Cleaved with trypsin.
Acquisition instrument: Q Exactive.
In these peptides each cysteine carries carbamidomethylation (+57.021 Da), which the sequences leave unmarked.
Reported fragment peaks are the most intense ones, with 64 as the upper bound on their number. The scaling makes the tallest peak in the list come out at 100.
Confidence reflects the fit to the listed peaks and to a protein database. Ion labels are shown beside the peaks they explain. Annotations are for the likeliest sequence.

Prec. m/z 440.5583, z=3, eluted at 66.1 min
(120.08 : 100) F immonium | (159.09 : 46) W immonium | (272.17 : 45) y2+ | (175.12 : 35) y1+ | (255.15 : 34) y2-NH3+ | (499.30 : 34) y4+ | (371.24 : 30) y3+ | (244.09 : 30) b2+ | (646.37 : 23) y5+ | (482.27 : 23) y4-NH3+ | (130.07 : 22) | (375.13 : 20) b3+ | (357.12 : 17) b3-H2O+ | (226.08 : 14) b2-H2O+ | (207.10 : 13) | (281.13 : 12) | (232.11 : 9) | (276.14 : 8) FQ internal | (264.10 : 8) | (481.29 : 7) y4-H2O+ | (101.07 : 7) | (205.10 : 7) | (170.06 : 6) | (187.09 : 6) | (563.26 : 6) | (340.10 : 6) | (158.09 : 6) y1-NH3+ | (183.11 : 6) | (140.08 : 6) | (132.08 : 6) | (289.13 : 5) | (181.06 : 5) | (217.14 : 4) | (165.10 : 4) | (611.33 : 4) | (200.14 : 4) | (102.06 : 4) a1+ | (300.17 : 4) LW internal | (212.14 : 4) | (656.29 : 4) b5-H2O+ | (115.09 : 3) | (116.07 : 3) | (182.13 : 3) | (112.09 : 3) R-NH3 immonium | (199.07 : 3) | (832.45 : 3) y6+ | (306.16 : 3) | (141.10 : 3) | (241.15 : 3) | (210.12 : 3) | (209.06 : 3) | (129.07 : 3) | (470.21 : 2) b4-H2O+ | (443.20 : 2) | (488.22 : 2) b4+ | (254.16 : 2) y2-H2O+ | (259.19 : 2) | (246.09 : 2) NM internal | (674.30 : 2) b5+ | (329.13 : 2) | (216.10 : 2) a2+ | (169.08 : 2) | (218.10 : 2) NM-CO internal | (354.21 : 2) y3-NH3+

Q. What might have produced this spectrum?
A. ENMLWFQVPR (near certain)

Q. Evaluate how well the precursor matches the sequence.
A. theoretical_mz=440.5570; error=+2.9 ppm.

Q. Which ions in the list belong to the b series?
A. b2, b3, b4 and b5.

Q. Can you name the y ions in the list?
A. y1, y2, y3, y4, y5 and y6.